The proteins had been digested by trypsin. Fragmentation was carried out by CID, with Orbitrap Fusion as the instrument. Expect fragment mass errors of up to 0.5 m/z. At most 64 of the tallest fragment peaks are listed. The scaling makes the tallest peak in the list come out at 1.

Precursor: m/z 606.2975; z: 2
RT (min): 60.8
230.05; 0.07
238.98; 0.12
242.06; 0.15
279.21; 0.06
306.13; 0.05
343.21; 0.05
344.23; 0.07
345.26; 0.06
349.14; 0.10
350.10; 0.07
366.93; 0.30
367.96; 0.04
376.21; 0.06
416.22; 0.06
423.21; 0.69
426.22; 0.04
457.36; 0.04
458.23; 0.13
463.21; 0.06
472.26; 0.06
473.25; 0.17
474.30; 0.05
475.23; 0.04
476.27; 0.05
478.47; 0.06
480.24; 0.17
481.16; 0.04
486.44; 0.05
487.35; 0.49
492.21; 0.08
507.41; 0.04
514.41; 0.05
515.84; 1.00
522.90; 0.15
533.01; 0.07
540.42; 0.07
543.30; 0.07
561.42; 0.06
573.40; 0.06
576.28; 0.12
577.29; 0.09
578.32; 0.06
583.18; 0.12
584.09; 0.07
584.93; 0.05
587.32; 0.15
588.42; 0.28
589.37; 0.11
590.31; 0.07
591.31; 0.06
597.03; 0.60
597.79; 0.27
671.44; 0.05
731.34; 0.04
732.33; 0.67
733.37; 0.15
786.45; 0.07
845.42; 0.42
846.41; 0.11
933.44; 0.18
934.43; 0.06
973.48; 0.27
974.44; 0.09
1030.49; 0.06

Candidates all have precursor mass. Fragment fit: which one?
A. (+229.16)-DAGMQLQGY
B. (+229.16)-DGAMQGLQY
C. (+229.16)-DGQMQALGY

Final answer: A, (+229.16)-DAGMQLQGY. Matches (b and y ions) = 10 for A, 6 for B and 5 for C.

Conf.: 0.99
Fragment ions:
m/z 238.98: y2
m/z 349.14: y3-H2O
m/z 416.22: b2
m/z 463.21: y4-NH3
m/z 473.25: b3
m/z 474.30: b3 isotope
m/z 480.24: y4
m/z 481.16: y4 isotope
m/z 576.28: a4
m/z 597.03: precursor-H2O 2+
m/z 732.33: b5
m/z 733.37: b5 isotope
m/z 845.42: b6
m/z 846.41: b6 isotope
m/z 973.48: b7
m/z 974.44: b7 isotope
m/z 1030.49: b8